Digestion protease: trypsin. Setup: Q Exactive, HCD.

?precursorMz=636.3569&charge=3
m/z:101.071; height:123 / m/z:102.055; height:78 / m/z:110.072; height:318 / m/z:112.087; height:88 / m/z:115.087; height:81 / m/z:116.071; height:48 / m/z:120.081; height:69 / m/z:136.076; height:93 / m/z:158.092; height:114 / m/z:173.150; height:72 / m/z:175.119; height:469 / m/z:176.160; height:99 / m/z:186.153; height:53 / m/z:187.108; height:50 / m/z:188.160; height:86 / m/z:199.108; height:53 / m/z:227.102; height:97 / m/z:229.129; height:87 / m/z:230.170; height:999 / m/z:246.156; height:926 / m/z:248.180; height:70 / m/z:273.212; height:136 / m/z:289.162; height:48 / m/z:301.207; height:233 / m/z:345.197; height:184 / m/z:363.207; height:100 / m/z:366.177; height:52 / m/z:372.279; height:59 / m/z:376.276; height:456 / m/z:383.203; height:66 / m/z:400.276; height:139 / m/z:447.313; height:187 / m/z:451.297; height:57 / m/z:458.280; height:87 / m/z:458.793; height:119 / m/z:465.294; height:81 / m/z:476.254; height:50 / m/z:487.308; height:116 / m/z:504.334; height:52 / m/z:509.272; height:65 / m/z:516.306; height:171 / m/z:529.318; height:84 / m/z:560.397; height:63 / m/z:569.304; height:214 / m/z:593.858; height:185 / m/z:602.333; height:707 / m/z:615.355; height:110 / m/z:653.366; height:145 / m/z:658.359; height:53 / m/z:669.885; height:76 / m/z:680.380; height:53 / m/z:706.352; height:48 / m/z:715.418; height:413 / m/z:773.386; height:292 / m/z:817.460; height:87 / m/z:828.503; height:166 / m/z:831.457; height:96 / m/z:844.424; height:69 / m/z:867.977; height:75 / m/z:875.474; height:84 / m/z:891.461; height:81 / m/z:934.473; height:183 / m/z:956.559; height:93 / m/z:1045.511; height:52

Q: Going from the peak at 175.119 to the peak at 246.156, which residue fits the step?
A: The observed gap, 71.037, agrees with the residue mass of alanine (A), 71.037.

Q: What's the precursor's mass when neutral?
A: Take the m/z, subtract 1.00728, multiply what remains by 3, and you get 1906.049 Da.

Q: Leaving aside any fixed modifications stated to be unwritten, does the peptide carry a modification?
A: Reportable modification: yes; a TMT 6/10/11-plex tag on the N-terminus.

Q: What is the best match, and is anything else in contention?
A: [TMT6plex]-AVSDLLQPERPPEAR
Estimated confidence: confident

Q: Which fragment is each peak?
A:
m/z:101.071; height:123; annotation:imm(Q) / m/z:102.055; height:78; annotation:imm(E) / m/z:110.072; height:318; annotation:unassigned / m/z:112.087; height:88; annotation:imm(R-NH3) / m/z:115.087; height:81; annotation:unassigned / m/z:116.071; height:48; annotation:unassigned / m/z:120.081; height:69; annotation:unassigned / m/z:136.076; height:93; annotation:unassigned / m/z:158.092; height:114; annotation:y1-NH3 / m/z:173.150; height:72; annotation:unassigned / m/z:175.119; height:469; annotation:y1 / m/z:176.160; height:99; annotation:unassigned / m/z:186.153; height:53; annotation:unassigned / m/z:187.108; height:50; annotation:internal VS / m/z:188.160; height:86; annotation:unassigned / m/z:199.108; height:53; annotation:internal PE-CO / m/z:227.102; height:97; annotation:internal PE / m/z:229.129; height:87; annotation:y2-NH3 / m/z:230.170; height:999; annotation:intact tag / m/z:246.156; height:926; annotation:y2 / m/z:248.180; height:70; annotation:unassigned / m/z:273.212; height:136; annotation:a1 / m/z:289.162; height:48; annotation:unassigned / m/z:301.207; height:233; annotation:b1 / m/z:345.197; height:184; annotation:unassigned / m/z:363.207; height:100; annotation:y6++ / m/z:366.177; height:52; annotation:unassigned / m/z:372.279; height:59; annotation:a2 / m/z:376.276; height:456; annotation:unassigned / m/z:383.203; height:66; annotation:internal PER / m/z:400.276; height:139; annotation:b2 / m/z:447.313; height:187; annotation:unassigned / m/z:451.297; height:57; annotation:unassigned / m/z:458.280; height:87; annotation:unassigned / m/z:458.793; height:119; annotation:unassigned / m/z:465.294; height:81; annotation:unassigned / m/z:476.254; height:50; annotation:y8++ / m/z:487.308; height:116; annotation:b3 / m/z:504.334; height:52; annotation:unassigned / m/z:509.272; height:65; annotation:unassigned / m/z:516.306; height:171; annotation:unassigned / m/z:529.318; height:84; annotation:unassigned / m/z:560.397; height:63; annotation:unassigned / m/z:569.304; height:214; annotation:y5 / m/z:593.858; height:185; annotation:unassigned / m/z:602.333; height:707; annotation:b4 / m/z:615.355; height:110; annotation:unassigned / m/z:653.366; height:145; annotation:y11++ / m/z:658.359; height:53; annotation:unassigned / m/z:669.885; height:76; annotation:b10++ / m/z:680.380; height:53; annotation:unassigned / m/z:706.352; height:48; annotation:internal PERPPE / m/z:715.418; height:413; annotation:b5 / m/z:773.386; height:292; annotation:unassigned / m/z:817.460; height:87; annotation:unassigned / m/z:828.503; height:166; annotation:b6 / m/z:831.457; height:96; annotation:b13++ / m/z:844.424; height:69; annotation:unassigned / m/z:867.977; height:75; annotation:unassigned / m/z:875.474; height:84; annotation:unassigned / m/z:891.461; height:81; annotation:unassigned / m/z:934.473; height:183; annotation:y8-NH3 / m/z:956.559; height:93; annotation:b7 / m/z:1045.511; height:52; annotation:unassigned

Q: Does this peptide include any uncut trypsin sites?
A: No missed sites.

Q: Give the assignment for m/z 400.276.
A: m/z 400.276 is identified as b2, representing the first 2 residues (AV), charge 1+.

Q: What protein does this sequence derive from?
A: Tuberin (Tsc2, Q61037), residues 84 to 98.